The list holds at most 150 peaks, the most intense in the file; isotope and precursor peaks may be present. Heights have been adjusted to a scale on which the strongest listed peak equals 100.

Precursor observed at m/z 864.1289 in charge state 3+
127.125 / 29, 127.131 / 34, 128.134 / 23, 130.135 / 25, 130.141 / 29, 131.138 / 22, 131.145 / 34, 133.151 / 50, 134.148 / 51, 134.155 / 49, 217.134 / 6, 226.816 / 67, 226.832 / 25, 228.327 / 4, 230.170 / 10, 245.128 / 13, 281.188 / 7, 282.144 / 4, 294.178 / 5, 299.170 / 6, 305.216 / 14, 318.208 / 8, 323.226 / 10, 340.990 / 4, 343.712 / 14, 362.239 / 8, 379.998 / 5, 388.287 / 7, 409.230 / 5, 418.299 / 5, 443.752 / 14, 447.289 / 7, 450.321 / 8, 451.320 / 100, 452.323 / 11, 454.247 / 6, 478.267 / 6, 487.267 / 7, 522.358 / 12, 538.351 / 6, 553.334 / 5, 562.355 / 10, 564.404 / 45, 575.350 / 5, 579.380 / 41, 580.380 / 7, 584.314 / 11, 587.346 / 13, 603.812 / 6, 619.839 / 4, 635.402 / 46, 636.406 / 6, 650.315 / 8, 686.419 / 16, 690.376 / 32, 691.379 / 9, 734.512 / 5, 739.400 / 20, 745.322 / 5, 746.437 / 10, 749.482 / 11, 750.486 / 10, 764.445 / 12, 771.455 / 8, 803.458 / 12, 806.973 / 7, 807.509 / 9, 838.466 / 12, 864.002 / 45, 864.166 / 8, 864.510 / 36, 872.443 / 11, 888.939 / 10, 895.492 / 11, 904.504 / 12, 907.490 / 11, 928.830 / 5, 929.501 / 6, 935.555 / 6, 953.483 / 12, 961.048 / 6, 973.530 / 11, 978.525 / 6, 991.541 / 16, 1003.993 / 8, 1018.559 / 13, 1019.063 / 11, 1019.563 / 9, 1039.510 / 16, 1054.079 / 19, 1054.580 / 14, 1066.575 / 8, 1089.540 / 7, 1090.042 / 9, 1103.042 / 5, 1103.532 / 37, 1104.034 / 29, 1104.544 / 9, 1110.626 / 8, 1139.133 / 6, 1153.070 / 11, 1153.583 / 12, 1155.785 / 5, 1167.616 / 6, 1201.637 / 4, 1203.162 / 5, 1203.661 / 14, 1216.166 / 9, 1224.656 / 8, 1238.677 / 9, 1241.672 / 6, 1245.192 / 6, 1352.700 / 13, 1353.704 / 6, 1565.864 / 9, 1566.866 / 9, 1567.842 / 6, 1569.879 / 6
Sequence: [TMTpro]-FTGEVS[Formyl]LTGQPFVMEPSK[TMTpro]
Certainty: 0.85
Modified residues: a TMTpro tag on the N-terminus, formylation on S6 and a TMTpro tag on K18
Elemental formula: C105[13C]14H186N22[15N]4O35S
Explained intensity: 40%
Bonds covered: 13 of 17
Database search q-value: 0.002
Precursor neutral mass: 2589.365 Da
Order not fixed by the main ion series: F1-T2, G3-E4, P11-V13
Marked peaks:
y1	451.320
reporter	134.148
reporter	133.151
reporter	134.155
y3	635.402
reporter	127.131
reporter	131.145
reporter	130.141
reporter	127.125
reporter	130.135
reporter	128.134
reporter	131.138
b4	739.400
intact tag	305.216
b10	1352.700
y4	764.445
b5	838.466
b6	953.483
y1 13C	452.323
y5	895.492
y4-18	746.437
y8	1238.677
y3^2+	318.208
b7	1066.575
b9	1224.656
y2	538.351
b8	1167.616
y3 13C	636.406
b10 13C	1353.704
b2	553.334
y8^2+	619.839

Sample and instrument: The peptides result from digestion with trypsin. Acquired on Orbitrap Fusion Lumos.